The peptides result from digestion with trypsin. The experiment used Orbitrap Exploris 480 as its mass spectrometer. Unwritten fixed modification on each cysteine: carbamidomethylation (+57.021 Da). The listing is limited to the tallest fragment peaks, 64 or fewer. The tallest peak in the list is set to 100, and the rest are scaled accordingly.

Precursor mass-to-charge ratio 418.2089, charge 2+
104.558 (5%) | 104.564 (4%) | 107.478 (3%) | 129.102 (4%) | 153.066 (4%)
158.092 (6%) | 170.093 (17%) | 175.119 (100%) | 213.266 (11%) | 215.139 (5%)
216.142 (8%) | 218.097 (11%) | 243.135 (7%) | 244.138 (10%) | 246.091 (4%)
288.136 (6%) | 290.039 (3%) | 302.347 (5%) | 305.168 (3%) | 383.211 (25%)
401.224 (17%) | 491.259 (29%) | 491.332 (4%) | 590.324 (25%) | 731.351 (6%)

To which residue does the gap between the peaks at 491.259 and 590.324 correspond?
The spacing comes out at 99.065. That corresponds to valine (V), residue mass 99.068.

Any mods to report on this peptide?
No, nothing to report.

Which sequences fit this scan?
NMVTNTR
Match probability: 0.90

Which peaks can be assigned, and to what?
175.119: y1 | 491.259: y4 | 590.324: y5 | 218.097: a2 | 158.092: y1-NH3 | 246.091: b2

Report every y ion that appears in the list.
y1, y4 and y5.

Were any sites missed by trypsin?
Missed cleavages: none.